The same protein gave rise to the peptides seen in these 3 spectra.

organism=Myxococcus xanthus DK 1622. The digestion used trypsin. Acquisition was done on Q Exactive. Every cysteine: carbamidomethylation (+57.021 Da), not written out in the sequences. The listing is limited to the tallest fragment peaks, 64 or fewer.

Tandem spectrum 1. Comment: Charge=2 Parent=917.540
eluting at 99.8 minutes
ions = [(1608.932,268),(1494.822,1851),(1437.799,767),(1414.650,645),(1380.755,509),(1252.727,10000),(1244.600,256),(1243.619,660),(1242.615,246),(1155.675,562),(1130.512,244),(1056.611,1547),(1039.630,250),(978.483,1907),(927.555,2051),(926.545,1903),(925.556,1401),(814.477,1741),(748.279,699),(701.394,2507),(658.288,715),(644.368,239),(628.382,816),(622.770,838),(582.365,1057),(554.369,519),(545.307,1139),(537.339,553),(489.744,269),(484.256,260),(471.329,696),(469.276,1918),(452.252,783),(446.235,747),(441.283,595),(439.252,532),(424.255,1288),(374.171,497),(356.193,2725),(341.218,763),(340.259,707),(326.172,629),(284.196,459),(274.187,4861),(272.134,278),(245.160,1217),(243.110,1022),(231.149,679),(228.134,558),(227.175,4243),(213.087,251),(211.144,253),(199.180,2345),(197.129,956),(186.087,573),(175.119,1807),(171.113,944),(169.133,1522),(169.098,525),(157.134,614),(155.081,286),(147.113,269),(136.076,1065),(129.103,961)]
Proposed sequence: LLIGGQPVEIIGVVGDVR
Probability correct: 99%
Assignments: 175.119 [y(1)]; 274.187 [y(2)]; 446.235 [y(4)]; 545.307 [y(5)]; 644.368 [y(6)]; 701.394 [y(7)]; 814.477 [y(8)]; 927.555 [y(9)]; 1056.611 [y(10)]; 1155.675 [y(11)]; 1252.727 [y(12)]; 1437.799 [y(14)]; 1494.822 [y(15)]; 227.175 [b(2)]; 340.259 [b(3)]; 582.365 [b(6)]; 199.180 [a(2)]; 554.369 [a(6)]; 169.133 [internal PV-CO]; 171.113 [internal IG]; 186.087 [internal GQ]; 197.129 [internal PV]; 228.134 [internal IGG]; 243.110 [internal GGQ]; 284.196 [internal LIG]; 326.172 [internal PVE]; 341.218 [internal LIGG]; 356.193 [internal IGGQ]; 439.252 [internal PVEI]

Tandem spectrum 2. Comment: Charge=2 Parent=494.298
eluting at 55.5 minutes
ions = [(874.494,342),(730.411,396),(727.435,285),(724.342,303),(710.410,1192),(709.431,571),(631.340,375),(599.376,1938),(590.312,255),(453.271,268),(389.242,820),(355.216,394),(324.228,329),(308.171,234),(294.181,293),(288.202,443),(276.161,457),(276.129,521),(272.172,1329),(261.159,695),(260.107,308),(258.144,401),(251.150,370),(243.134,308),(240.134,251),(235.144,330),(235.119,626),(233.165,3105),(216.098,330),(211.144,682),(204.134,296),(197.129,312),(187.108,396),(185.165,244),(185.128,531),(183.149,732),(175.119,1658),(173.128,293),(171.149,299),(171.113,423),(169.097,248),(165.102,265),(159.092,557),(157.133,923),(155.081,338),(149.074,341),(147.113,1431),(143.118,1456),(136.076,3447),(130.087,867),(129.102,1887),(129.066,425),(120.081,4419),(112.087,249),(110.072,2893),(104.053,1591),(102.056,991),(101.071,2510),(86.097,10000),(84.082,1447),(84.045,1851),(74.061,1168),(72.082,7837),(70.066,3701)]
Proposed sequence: LFQPILEK
Probability correct: 99%
Assignments: 147.113 [y(1)]; 389.242 [y(3)]; 599.376 [y(5)]; 727.435 [y(6)]; 261.159 [b(2)]; 129.102 [y(1)-H2O]; 130.087 [y(1)-NH3]; 258.144 [y(2)-H2O]; 709.431 [y(6)-H2O]; 710.410 [y(6)-NH3]; 355.216 [y(6)-H2O^2+]; 233.165 [a(2)]; 183.149 [internal PI-CO]; 211.144 [internal PI]; 243.134 [internal LE]; 324.228 [internal PIL]; 453.271 [internal PILE]; 70.066 [immonium P]; 84.045 [immonium E-H2O]; 84.082 [immonium K-NH3]; 86.097 [immonium L/I]; 101.071 [immonium Q]; 102.056 [immonium E]; 120.081 [immonium F]

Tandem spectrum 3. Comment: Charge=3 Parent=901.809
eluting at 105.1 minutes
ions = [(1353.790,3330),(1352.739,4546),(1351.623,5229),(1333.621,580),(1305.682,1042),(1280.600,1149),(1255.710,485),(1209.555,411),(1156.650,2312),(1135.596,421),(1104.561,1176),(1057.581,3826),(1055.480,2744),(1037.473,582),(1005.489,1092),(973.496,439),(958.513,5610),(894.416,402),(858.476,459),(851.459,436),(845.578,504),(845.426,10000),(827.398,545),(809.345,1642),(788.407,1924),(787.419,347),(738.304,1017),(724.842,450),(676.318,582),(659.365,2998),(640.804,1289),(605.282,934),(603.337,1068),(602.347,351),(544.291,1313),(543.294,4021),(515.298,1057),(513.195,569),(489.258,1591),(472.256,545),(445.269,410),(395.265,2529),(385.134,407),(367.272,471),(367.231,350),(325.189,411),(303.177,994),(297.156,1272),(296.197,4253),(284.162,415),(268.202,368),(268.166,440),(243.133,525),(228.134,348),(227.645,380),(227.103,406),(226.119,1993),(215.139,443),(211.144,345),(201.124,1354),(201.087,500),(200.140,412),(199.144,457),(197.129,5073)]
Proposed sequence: LGPGFAPGDDQPGAAPVVVIGEGLWQR
Probability correct: 90%
Assignments: 303.177 [y(2)]; 489.258 [y(3)]; 602.347 [y(4)]; 659.365 [y(5)]; 788.407 [y(6)]; 845.426 [y(7)]; 958.513 [y(8)]; 1057.581 [y(9)]; 1156.650 [y(10)]; 1255.710 [y(11)]; 268.166 [b(3)]; 325.189 [b(4)]; 472.256 [b(5)]; 543.294 [b(6)]; 1055.480 [b(11)]; 1209.555 [b(13)]; 1280.600 [b(14)]; 1351.623 [b(15)]; 1037.473 [b(11)-H2O]; 1333.621 [b(15)-H2O]; 515.298 [a(6)]; 197.129 [internal PV]; 199.144 [internal VV]; 226.119 [internal QP]; 296.197 [internal PVV]; 297.156 [internal PGAA]; 385.134 [internal PGDD]; 395.265 [internal PVVV]; 513.195 [internal PGDDQ]

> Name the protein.
Permease (MXAN_0696, Q1DEF9).

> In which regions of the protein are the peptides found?
LGPGFAPGDDQPGAAPVVVIGEGLWQR (140-166), LFQPILEK (487-494), LLIGGQPVEIIGVVGDVR (593-610).

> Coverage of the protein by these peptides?
Together they cover 53 out of 815 residues (7%).